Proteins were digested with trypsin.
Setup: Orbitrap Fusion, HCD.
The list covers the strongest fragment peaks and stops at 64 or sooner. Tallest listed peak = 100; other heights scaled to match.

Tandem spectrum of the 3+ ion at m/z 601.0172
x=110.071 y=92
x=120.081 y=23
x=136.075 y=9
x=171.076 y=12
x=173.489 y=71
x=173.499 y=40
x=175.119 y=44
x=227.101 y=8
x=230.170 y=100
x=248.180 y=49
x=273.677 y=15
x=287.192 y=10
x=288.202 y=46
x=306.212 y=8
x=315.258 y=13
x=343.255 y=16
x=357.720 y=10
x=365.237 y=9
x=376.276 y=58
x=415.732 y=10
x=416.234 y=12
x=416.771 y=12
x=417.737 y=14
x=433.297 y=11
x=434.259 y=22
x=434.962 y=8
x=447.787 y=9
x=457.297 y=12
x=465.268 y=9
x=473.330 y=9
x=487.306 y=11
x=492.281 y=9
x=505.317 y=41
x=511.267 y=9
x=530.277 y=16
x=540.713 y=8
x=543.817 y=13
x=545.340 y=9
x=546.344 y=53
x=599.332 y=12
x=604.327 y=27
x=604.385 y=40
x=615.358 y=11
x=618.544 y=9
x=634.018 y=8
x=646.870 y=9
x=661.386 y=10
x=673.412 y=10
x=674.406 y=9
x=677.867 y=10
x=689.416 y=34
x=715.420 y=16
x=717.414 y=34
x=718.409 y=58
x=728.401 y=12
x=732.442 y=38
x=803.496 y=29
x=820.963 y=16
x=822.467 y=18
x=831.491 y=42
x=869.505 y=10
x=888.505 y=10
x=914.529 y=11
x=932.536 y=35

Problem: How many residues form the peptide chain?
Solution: Its length is 13 residues.

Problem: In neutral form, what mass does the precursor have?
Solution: Computed: 1800.030 Da. Method: (m/z − 1.00728) × 3.

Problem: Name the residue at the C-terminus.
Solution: The residue is lysine (K).

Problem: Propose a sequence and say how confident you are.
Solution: [TMT6plex]-GIGFGGLTHQVEK[TMT6plex]
Reliability: 99%

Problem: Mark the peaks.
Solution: 376.276 y(1), 505.317 y(2), 604.385 y(3), 732.442 y(4), 869.505 y(5), 287.192 b(1), 457.297 b(3), 661.386 b(5), 718.409 b(6), 831.491 b(7), 932.536 b(8), 599.332 b(10)++, 487.306 y(2)-H2O, 715.420 y(4)-NH3, 357.720 y(4)-H2O++, 914.529 b(8)-H2O, 803.496 a(7), 110.071 imm(H), 120.081 imm(F), 230.170 intact tag

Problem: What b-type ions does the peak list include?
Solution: b1, b3, b5, b6, b7, b8 and b10.

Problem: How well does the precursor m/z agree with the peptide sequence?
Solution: The calculated m/z comes out at 601.0173, for an error of -0.1 ppm.

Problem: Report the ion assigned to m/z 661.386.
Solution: The ion b(5) gives the peak at m/z 661.386; it corresponds to the first 5 residues (GIGFG), charge 1+.

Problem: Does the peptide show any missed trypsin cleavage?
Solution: Count: 0.